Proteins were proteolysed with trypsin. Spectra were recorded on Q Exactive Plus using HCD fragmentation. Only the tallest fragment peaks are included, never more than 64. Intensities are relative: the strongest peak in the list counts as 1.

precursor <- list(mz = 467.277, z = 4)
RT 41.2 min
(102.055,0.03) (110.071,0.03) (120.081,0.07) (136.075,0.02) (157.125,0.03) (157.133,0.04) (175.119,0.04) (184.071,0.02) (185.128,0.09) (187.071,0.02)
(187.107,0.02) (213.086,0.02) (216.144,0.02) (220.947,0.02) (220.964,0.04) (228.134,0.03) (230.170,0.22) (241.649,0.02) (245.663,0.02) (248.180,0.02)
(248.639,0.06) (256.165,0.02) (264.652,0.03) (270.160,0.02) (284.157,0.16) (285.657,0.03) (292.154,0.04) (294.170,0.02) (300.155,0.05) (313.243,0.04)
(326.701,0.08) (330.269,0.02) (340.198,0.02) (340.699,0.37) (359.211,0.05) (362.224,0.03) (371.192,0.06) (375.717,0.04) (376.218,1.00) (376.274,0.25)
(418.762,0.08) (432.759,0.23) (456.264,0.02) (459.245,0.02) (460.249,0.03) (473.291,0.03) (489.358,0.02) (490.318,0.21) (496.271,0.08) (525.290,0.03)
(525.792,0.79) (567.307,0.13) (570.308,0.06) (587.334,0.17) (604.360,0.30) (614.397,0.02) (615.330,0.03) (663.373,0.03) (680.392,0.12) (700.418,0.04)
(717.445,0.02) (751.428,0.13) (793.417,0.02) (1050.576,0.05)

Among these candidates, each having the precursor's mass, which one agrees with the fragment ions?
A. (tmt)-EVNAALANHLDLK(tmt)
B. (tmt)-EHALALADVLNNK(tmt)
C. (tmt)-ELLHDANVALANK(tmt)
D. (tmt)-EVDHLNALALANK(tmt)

Option B.

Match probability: 99%
Fragment ions:
ion	m/z
imm. E	102.055
imm. H	110.071
int(AL-CO)	157.133
int(AL)	185.128
int(AD)	187.071
int(LN)	228.134
tag ion	230.170
y2++	245.663
b2++	248.639
int(ALA)	256.165
b3++	284.157
y3-NH3++	294.170
int(LAD)	300.155
b4++	340.699
b1+	359.211
int(ALAD)	371.192
b5++	376.218
y1+	376.274
b6++	432.759
y2-NH3+	473.291
y2+	490.318
b2+	496.271
b8++	525.792
b3+	567.307
y3-NH3+	587.334
y3+	604.360
b4+	680.392
y4-NH3+	700.418
y4+	717.445
b5+	751.428
b8+	1050.576